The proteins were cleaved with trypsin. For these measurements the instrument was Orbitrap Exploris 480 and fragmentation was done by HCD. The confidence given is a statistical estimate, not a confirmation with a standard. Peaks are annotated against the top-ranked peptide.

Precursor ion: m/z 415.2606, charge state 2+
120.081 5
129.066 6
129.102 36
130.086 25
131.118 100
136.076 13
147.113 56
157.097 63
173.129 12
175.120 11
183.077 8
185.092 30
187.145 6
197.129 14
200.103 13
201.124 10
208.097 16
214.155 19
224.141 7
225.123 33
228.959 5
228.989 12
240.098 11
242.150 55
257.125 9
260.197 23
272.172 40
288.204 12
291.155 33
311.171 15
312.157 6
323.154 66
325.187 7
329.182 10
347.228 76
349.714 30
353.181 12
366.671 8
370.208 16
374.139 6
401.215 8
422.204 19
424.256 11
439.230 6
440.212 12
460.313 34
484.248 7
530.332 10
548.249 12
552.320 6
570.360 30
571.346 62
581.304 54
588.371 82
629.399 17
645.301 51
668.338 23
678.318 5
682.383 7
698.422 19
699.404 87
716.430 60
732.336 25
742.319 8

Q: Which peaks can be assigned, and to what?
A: 147.113 (y(1) +K); 260.197 (y(2) +L); 347.228 (y(3) +S); 460.313 (y(4) +I); 588.371 (y(5) +Q); 716.430 (y(6) +Q); 242.150 (b(2) +LQ); 370.208 (b(3) +Q); 129.102 (y(1)-H2O); 130.086 (y(1)-NH3); 570.360 (y(5)-H2O); 571.346 (y(5)-NH3); 698.422 (y(6)-H2O); 699.404 (y(6)-NH3); 349.714 (y(6)-H2O++); 224.141 (b(2)-H2O); 225.123 (b(2)-NH3); 353.181 (b(3)-NH3); 214.155 (a(2)); 173.129 (IS-CO internal); 201.124 (IS internal); 257.125 (QQ internal); 311.171 (QIS-H2O internal); 329.182 (QIS internal)

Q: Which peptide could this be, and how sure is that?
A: LQQISLK
ID confidence: very high, 99%

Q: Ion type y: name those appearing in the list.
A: y1, y2, y3, y4, y5 and y6.

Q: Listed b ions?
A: b2 and b3.

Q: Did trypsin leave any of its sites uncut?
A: Zero missed sites.

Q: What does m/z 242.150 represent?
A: That peak, m/z 242.150, is b(2): the first 2 residues (LQ), charge 1+.